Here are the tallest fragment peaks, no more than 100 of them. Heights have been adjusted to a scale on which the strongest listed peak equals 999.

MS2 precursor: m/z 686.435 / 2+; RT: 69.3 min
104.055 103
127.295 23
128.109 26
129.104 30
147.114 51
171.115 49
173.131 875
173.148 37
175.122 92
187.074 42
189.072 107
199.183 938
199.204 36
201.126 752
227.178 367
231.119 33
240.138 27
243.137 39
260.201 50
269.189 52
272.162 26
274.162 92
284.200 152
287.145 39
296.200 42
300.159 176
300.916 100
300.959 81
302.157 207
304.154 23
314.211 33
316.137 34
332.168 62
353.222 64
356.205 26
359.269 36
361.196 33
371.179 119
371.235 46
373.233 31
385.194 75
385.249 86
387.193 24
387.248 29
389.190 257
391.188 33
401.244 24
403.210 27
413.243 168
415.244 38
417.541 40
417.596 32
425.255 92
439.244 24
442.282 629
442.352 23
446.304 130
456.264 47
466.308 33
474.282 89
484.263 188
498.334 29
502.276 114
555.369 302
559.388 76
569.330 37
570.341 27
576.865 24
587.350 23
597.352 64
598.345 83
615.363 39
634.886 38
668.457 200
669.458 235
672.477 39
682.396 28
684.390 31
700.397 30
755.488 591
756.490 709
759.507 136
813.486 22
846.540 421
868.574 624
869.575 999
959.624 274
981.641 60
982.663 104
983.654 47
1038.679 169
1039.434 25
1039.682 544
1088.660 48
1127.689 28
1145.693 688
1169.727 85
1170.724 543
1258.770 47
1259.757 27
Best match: LLGELSSLLSVLK
Probability correct: 99%
Calculated mass: 1370.8385 Da
Bonds covered: 12 of 12
Specificity: one end was not made by the enzyme
Residues the ladder does not order: none
Fragment annotation: y1-18 = 129.104, y1 = 147.114, a2 = 199.183, b2 = 227.178, y2 = 260.201, b3 = 284.200, internal-SLL-18 = 296.200, internal-LGE = 300.159, internal-SLL = 314.211, y3 = 359.269, a4 = 385.249, internal-GELS = 387.193, internal-LSSL = 401.244, b4 = 413.243, y4 = 446.304, y5 = 559.388, y6 = 672.477, b7 = 700.397, y7 = 759.507, b8 = 813.486, y8 = 846.540, y9 = 959.624, y10 = 1088.660, y11-18 = 1127.689, y11 = 1145.693, y12 = 1258.770

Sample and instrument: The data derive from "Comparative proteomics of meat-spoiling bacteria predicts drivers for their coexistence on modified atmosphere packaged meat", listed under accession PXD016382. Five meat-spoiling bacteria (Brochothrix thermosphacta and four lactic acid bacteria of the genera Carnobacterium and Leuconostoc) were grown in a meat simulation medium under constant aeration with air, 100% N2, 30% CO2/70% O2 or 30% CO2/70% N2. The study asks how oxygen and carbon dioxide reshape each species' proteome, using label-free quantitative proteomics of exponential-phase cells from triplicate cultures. The sample: material: bacterial cells; medium: meat simulation medium; time: exponential growth phase. Digested with trypsin. Acquisition: HCD on Q Exactive HF-X.